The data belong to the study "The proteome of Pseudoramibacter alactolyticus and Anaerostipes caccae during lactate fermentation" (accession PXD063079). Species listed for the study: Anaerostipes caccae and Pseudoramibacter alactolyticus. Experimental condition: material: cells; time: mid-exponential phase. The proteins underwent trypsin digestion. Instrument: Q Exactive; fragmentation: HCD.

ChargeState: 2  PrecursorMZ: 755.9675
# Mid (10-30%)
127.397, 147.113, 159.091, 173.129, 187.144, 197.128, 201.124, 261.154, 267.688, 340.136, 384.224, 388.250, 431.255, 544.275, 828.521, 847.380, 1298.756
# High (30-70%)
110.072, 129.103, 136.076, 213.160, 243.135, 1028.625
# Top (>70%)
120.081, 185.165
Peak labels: 147.113 = y1 +K | 388.250 = y4 +GAL | 828.521 = y8 | 1028.625 = y10 +SL | 1298.756 = y13 +GNV | 213.160 = b2 +VL | 384.224 = b4 +GN | 129.103 = y1-H2O | 185.165 = a2 | 173.129 = int SL-CO | 201.124 = int SL
Peptide: VLGNVSLDLVLGALK, 0.90
PTMs: none; Calculated mass: 1509.9130 Da; Explained intensity: 54%; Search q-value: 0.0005; Residues whose order the peaks leave open: V1-L2, G3-N4, S6-L7, D8-L11, G12-L14